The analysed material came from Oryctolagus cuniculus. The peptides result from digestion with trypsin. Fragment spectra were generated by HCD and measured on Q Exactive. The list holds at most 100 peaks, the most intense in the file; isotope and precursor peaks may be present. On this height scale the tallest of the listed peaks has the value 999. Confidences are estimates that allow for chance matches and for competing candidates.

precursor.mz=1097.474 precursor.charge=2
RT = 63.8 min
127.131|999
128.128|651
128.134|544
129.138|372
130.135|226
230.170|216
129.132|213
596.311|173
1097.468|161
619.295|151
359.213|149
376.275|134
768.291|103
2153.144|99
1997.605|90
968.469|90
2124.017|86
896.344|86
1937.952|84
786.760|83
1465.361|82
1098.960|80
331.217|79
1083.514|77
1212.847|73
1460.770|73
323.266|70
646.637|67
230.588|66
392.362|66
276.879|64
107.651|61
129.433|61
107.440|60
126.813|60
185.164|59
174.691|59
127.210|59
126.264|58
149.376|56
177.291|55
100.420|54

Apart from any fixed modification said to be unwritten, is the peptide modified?
Yes, list a TMT 6/10/11-plex tag on the N-terminus, methylthio (MMTS) blocking on C4, methylthio (MMTS) blocking on C15 and a TMT 6/10/11-plex tag on K16.

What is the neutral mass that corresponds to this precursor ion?
Taking the proton mass 1.00728 off the m/z and then multiplying by 2 gives 2192.933 Da.

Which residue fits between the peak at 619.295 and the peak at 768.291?
Taking the difference yields 148.996, in agreement with cysteine (C) with methylthio (MMTS) blocking, residue mass 148.997.

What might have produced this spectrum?
1. [TMT6plex]-EMEC[Methylthio]AGTNDGSIDAC[Methylthio]K[TMT6plex] (99%)

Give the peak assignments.
127.13 = tag reporter, 128.13 = tag reporter, 128.13 = tag reporter, 129.14 = tag reporter, 130.14 = tag reporter, 230.17 = whole tag, 129.13 = tag reporter, 596.31 = y3, 1097.47 = p++, 619.30 = b3, 359.21 = b1, 376.28 = y1, 768.29 = b4, 968.47 = y7, 896.34 = b6, 331.22 = a1, 1083.51 = y8

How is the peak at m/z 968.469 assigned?
m/z 968.469 = y7; the last 7 residues (GSIDACK), charge 1+.

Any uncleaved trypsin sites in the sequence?
There are none.

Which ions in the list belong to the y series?
y1, y3, y7 and y8.